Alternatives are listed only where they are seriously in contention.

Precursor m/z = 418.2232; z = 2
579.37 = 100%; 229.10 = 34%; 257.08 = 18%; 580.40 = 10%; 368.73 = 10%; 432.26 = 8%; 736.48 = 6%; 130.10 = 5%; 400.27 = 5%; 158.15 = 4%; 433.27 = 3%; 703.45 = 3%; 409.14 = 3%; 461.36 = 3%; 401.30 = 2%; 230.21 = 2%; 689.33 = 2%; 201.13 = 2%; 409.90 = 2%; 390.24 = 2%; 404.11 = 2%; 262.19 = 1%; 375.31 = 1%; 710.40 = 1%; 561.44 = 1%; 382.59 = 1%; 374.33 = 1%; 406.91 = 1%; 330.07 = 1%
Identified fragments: 262.19 y2+; 375.31 y3+; 432.26 y4+; 579.37 y5+; 257.08 b2+; 461.36 b4+; 130.10 y1-NH3+; 229.10 a2+; 409.14 precursor-H2O++; 580.40 y5+ isotope
Hits:
1. [+26.0157]-VMFGLDK | tentative

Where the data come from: Source species: Bacillus subtilis subsp. subtilis str. 168. Recorded for this sample: strain: 168 trp+; material: cells; extract: trypsin digest; method: LTQ Orbitrap Elite, CID. The protease here was trypsin. How were the ions fragmented? By CID. MS2 resolution: low (0.5 m/z tolerance).